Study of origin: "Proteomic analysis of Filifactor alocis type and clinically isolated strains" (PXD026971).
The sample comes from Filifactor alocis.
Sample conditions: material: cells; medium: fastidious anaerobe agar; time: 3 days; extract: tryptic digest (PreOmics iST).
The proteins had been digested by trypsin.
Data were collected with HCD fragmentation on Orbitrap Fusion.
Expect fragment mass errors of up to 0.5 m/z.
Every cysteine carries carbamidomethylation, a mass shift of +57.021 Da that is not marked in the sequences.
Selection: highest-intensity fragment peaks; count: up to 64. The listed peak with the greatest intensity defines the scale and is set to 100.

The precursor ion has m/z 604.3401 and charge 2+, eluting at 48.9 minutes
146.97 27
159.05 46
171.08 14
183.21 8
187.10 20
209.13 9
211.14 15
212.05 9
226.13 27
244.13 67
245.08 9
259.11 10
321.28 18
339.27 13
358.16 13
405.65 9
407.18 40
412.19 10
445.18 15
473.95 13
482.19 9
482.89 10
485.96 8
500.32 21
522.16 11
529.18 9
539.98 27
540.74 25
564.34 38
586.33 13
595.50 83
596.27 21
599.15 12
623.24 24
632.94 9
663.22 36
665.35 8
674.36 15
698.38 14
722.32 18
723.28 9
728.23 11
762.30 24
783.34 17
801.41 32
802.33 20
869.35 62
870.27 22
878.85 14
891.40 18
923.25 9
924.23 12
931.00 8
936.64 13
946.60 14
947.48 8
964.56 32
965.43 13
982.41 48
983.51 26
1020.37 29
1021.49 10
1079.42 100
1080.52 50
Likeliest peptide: KPLFVTDYPK (confidence 0.99)
Calculated mass: 1206.6649 Da
Intensity explained: 53%
Bonds covered: 9 of 9
Protein: Asparagine--tRNA ligase (asnS, D6GRZ9)
Observed mass: 1206.666 Da
Order taken from the database: none
Peak labels: y1 (146.97); b2-NH3 (209.13); b2 (226.13); y2 (244.13); b3 (339.27); y3 (407.18); b8^2 or y8-H2O^2 (482.89); y4 (522.16); p-H2O^2 (595.50); y5 (623.24); y6 (722.32); y6 iso1 (723.28); b7-H2O (783.34); b7 (801.41); b7 iso1 (802.33); y7 (869.35); y7 iso1 (870.27); b8 (964.56); y8 (982.41); y8 iso1 (983.51); y9 (1079.42); y9 iso1 (1080.52)